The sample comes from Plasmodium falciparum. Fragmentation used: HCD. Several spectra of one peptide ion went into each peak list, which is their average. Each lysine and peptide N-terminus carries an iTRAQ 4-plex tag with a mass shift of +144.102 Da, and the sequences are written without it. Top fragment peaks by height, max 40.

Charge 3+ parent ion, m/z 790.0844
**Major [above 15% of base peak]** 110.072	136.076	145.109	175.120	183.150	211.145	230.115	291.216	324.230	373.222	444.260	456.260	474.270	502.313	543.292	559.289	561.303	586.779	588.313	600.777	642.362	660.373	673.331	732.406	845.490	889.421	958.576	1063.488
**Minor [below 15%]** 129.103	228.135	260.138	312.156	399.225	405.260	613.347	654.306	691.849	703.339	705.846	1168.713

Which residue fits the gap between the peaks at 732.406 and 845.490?
Peak-to-peak difference 113.084; matches leucine or isoleucine (L/I), residue mass 113.084.

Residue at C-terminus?
K, lysine.

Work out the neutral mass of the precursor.
Mass (neutral) 2367.231 Da, computed as (m/z − 1.00728) × 3.

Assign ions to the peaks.
y1 (291.216); y2 (405.260); y3 (502.313); y5 (732.406); y6 (845.490); y7 (958.576); y9 (1168.713); b3 (444.260); b4 (559.289); b5 (673.331); b8 (1063.488); b9++ (600.777); b11++ (705.846); y4-H2O (613.347); internal-PI-CO (183.150); internal-PI (211.145); internal-PIL (324.230); imm(H) (110.072); whole tag (145.109)

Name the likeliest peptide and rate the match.
ALDDNFQDHPILLTEPNK (very high)